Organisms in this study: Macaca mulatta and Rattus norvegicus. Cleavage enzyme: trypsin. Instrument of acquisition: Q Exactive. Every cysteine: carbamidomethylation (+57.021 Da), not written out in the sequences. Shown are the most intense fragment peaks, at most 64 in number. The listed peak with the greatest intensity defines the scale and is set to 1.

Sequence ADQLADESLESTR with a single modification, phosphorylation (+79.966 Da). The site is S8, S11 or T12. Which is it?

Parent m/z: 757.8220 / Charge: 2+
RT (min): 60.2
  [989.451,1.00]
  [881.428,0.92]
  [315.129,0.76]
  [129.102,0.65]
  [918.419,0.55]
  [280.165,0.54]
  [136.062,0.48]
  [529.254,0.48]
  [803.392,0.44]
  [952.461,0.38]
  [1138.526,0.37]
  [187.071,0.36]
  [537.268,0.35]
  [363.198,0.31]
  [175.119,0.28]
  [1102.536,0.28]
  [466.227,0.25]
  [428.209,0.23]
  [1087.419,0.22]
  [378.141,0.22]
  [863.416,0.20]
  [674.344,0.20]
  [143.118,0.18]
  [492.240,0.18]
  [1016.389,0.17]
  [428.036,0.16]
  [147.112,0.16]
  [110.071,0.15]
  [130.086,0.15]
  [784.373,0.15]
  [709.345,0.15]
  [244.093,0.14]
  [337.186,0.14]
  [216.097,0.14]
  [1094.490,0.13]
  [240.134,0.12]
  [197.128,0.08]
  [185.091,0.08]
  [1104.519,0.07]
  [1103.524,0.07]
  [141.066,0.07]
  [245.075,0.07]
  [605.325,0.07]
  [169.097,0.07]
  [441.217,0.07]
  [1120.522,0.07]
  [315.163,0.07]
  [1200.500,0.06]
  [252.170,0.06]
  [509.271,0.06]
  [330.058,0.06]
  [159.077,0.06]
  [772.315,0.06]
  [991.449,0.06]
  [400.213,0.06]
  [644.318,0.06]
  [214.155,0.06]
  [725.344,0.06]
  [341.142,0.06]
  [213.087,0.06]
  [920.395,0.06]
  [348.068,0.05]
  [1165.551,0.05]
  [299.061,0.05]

Site assignment: S8 (ADQLADES[Phospho]LESTR). y3 at 363.198, y4 at 492.240 and y5 at 605.325 will fit S8 but will not fit S11. y3 at 363.198, y4 at 492.240 and y5 at 605.325 can be explained by S8 but not by T12.

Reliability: 99%
Annotation: 989.451 (y9-98), 315.129 (b3), 918.419 (y8-98), 803.392 (y7-98), 187.071 (b2), 363.198 (y3), 175.119 (y1), 1102.536 (y10-98), 428.209 (b4), 1087.419 (y9), 674.344 (y6-98), 492.240 (y4), 1016.389 (y8), 605.325 (y5), 1200.500 (y10), 159.077 (a2), 772.315 (y6)